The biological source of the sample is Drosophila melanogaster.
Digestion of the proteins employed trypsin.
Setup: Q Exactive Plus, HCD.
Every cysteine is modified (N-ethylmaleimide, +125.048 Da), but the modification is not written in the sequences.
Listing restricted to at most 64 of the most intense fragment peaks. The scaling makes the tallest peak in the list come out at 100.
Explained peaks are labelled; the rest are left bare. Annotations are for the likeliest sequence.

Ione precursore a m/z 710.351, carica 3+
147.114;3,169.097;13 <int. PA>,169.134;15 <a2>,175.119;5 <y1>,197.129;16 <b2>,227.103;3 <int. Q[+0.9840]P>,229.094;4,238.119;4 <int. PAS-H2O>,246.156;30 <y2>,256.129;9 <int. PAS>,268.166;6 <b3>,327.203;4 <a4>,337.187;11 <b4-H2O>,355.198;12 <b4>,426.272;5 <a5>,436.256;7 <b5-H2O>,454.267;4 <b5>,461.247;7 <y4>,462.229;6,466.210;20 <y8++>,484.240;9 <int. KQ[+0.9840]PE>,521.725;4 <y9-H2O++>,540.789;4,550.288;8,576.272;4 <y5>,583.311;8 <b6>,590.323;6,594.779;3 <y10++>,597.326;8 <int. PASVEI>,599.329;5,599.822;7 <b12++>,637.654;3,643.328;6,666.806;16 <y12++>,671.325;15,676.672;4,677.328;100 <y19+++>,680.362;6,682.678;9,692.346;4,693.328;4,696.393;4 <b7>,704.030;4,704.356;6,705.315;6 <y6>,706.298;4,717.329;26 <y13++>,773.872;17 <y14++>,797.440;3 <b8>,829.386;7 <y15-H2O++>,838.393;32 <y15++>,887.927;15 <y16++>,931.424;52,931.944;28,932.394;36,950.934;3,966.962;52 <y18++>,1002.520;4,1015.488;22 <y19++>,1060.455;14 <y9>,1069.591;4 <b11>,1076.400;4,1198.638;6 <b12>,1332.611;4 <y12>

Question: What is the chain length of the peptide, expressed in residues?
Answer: Residue count: 20.

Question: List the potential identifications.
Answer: VPASVEITGSKQ[+0.9840]PEEDTNAR [0.99]